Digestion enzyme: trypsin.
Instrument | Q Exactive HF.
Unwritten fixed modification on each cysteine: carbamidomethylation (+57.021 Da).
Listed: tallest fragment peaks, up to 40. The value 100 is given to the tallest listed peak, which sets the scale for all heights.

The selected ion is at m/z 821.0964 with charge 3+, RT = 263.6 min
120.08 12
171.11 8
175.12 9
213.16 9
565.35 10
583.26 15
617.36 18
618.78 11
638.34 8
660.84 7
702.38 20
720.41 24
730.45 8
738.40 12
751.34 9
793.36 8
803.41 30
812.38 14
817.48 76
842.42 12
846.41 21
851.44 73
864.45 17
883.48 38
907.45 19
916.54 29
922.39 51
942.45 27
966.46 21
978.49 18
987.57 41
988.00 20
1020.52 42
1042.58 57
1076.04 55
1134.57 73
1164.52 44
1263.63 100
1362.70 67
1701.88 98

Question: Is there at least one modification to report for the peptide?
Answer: No, none to report.

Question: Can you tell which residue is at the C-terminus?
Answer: Residue: arginine (R).

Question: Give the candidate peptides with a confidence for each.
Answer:
1. AVVFAANSPELVENHYWFVLR | high, 99%

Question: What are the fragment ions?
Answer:
m/z 175.12: y1
m/z 720.41: y5
m/z 883.48: y6
m/z 1020.52: y7
m/z 1134.57: y8
m/z 1263.63: y9
m/z 1362.70: y10
m/z 738.40: y11^2+
m/z 1701.88: y13
m/z 851.44: y13^2+
m/z 171.11: b2
m/z 842.42: y13-H2O^2+
m/z 978.49: y16-H2O^2+
m/z 213.16: int. LV
m/z 120.08: imm(F)